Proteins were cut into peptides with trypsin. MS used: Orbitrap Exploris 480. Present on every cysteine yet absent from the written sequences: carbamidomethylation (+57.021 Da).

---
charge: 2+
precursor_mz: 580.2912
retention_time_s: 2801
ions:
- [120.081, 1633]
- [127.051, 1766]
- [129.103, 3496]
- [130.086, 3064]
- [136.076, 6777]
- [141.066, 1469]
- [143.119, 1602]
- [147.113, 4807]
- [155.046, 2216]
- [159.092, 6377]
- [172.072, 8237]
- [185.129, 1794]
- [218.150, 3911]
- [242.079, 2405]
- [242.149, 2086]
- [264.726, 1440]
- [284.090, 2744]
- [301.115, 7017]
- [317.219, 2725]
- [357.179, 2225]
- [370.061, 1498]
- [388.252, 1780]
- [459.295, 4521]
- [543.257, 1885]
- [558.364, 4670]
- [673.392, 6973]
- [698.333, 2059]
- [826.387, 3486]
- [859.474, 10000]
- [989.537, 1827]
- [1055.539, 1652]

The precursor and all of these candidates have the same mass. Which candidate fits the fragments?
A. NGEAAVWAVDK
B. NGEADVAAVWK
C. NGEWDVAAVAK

C

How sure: 0.99
Explained peaks: 147.113 = y1, 218.150 = y2, 317.219 = y3, 388.252 = y4, 459.295 = y5, 558.364 = y6, 673.392 = y7, 859.474 = y8, 172.072 = b2, 301.115 = b3, 129.103 = y1-H2O, 130.086 = y1-NH3, 155.046 = b2-NH3, 284.090 = b3-NH3, 242.149 = internal-VAA, 357.179 = internal-DVAA, 159.092 = immonium W